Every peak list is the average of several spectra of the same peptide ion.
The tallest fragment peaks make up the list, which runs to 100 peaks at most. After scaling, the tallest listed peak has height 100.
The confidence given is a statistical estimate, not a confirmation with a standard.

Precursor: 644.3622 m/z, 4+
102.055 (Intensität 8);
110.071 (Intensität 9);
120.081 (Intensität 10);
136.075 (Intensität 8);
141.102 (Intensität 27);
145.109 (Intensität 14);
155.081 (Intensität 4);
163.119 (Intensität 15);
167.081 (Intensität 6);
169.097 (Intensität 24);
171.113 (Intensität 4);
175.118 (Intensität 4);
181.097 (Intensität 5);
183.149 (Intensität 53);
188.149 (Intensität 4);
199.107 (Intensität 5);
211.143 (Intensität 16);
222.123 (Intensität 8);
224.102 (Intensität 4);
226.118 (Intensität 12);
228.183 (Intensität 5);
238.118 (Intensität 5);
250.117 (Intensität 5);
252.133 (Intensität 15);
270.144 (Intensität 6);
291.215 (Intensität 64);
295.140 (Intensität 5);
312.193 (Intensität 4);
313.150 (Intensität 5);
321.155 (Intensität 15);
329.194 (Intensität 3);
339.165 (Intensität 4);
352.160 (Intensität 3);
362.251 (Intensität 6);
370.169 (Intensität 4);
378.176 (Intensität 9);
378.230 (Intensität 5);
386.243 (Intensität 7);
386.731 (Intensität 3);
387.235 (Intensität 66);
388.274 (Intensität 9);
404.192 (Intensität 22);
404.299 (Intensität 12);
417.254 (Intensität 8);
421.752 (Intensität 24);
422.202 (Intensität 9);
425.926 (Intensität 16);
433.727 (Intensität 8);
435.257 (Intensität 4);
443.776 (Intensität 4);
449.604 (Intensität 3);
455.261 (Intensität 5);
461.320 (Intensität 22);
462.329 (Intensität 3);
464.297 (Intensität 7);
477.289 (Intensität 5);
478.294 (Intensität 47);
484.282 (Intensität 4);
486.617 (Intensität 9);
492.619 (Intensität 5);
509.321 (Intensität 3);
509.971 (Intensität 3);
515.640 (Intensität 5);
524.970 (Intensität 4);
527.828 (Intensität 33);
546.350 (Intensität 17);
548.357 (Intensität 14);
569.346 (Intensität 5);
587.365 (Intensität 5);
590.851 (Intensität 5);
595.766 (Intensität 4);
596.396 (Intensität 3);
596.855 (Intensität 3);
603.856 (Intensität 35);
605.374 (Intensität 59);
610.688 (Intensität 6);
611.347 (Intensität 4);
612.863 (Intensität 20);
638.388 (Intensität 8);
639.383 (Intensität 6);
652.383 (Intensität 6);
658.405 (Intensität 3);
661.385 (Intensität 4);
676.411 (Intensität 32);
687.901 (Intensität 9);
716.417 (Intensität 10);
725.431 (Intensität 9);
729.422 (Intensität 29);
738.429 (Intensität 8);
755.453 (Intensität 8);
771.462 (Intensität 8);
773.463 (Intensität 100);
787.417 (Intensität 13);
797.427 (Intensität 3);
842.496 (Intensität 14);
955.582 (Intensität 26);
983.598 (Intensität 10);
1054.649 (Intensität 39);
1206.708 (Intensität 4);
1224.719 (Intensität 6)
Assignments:
291.215	y1 +K[iTRAQ4plex]
404.299	y2 +I
461.320	y3 +G
548.357	y4 +S
605.374	y5 +G
676.411	y6 +A
773.463	y7 +P
387.235	y7(2+)
443.776	y8(2+) +L
983.598	y9 +P
546.350	b2 +[iTRAQ4plex]-EK[iTRAQ4plex]
771.462	b4 +PQ
842.496	b5 +A
421.752	b5(2+)
955.582	b6 +L
478.294	b6(2+)
1054.649	b7 +V
527.828	b7(2+)
587.365	y5-H2O
658.405	y6-H2O
755.453	y7-H2O
378.230	y7-H2O(2+)
569.346	b8-H2O(2+)
1224.719	b9-H3PO4
612.863	b9-H3PO4(2+)
661.385	b10-H3PO4(2+)
787.417	b12-H2O(2+)
141.102	PA-CO internal
169.097	PA internal
171.113	GI internal
181.097	TP-H2O internal
183.149	PL-CO internal
199.107	TP internal
211.143	PL internal
226.118	PQ internal
252.133	PAT-H2O internal
270.144	PAT internal
312.193	TPL internal
313.150	PAGS internal
370.169	PAGSG internal
102.055	E immonium
145.109	cleaved tag
462.329	y3 M+1
Putative IDs:
1. [iTRAQ4plex]-EK[iTRAQ4plex]PQALVTS[Phospho]PATPLPAGSGIK[iTRAQ4plex], moderate
2. [iTRAQ4plex]-EK[iTRAQ4plex]PQALVT[Phospho]SPATPLPAGSGIK[iTRAQ4plex], very weak
3. [iTRAQ4plex]-EK[iTRAQ4plex]PQALVTSPAT[Phospho]PLPAGSGIK[iTRAQ4plex], very weak
The doubt is over which residue is modified.
Source protein: Craniofacial development protein 1 (Cfdp1, O88271)

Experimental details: Sample: Mus musculus. Fragment ions were generated by HCD.